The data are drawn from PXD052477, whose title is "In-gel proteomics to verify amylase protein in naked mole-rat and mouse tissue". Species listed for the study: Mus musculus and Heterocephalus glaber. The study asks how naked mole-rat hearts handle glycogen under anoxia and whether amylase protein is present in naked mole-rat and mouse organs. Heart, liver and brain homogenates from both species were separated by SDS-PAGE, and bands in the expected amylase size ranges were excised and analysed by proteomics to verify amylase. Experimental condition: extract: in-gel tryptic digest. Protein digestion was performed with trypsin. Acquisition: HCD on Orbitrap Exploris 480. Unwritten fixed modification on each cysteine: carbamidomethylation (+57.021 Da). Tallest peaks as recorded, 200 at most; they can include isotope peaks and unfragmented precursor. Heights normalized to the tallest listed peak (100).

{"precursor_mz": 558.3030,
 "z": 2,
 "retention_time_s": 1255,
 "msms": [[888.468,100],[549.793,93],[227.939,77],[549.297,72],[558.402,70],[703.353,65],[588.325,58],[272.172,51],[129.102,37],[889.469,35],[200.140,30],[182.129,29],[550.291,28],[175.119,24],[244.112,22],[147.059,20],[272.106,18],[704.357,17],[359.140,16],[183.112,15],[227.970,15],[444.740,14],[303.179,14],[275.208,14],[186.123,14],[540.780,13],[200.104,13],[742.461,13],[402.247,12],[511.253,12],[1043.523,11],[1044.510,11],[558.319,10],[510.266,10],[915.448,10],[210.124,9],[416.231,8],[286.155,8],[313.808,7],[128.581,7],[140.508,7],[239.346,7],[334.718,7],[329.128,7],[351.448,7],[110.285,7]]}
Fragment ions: 175.119 = y1 | 186.123 = internal GK | 200.140 = a2 | 210.124 = b2-H2O | 286.155 = y2-NH3 | 303.179 = y2 | 402.247 = y3 | 416.231 = y6²⁺ | 444.740 = y7²⁺ | 510.266 = b5-H2O | 511.253 = b5-NH3 | 549.297 = prec-H2O²⁺ | 549.793 = prec-NH3²⁺ | 550.291 = prec-NH3²⁺ isotope | 588.325 = y4 | 703.353 = y5 | 704.357 = y5 isotope | 888.468 = y7 | 889.469 = y7 isotope
Proposed peptide: QVGKDWVQR [high]
Mods: none
Elemental formula: C49H78N16O14
Precursor mass error: +2.8 ppm
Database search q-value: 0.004
Observed mass: 1114.591 Da